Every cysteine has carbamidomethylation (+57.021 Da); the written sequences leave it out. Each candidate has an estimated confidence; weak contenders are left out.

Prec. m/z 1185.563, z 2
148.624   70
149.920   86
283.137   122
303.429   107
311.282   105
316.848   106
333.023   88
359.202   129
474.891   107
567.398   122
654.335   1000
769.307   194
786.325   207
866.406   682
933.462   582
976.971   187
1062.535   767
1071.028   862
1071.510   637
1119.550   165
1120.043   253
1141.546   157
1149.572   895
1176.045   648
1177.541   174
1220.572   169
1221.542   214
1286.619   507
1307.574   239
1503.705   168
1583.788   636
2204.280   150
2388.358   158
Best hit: MPGMSPANPSLHSPVPDASHSPR isolated at M+1, 0.90
Monoisotopic mass: 2368.1052 Da
Bond coverage: 11 of 22
Protein: Mediator of RNA polymerase II transcription subunit 14 (MED14, O60244)
Order not fixed by the main ion series: G3-M4, P6-N8, P9-L11, P14-V15, P16-D17, A18-H20, S21-R23
Annotation: 283.137 -> internal PAN, 359.202 -> y3, 654.335 -> y6, 769.307 -> b8-NH3, 786.325 -> b8, 866.406 -> y8, 933.462 -> y18++, 976.971 -> y19++, 1062.535 -> y10, 1071.028 -> y21++, 1119.550 -> y22++, 1120.043 -> y22++ isotope, 1149.572 -> y11, 1176.045 -> prec-H2O++, 1220.572 -> b12, 1286.619 -> y12, 1307.574 -> b13, 1503.705 -> b15, 1583.788 -> y15

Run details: Source species: Homo sapiens. The peptides come from proteins digested with trypsin. Fragmentation method: HCD.